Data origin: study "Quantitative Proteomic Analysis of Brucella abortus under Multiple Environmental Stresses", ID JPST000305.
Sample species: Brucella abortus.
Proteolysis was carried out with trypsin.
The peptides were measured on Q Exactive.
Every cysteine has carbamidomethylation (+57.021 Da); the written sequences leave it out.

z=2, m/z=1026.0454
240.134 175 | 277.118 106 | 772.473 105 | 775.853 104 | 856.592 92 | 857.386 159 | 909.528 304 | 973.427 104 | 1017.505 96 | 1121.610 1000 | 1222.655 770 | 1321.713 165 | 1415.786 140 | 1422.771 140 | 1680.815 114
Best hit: GSLLEETVTPDHVAQVISR
ID confidence: fairly confident
Chemical formula: C88H147N25O31
Theoretical neutral mass: 2050.0695 Da
Precursor error: +3.3 ppm
Share of listed intensity explained: 74%
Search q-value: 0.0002
Protein: Chaperone protein ClpB (clpB, Q57B27)
Protein positions: 524-542
Taxon: Brucella abortus
Precursor neutral mass: 2050.076 Da
Order not fixed by the main ion series: G1-E6, P10-D11, V13-R19
Matched peaks:
772.473 → y7
909.528 → y8 +H
1121.610 → y10 +PD
1222.655 → y11 +T
1321.713 → y12 +V
1422.771 → y13 +T
240.134 → b3-H2O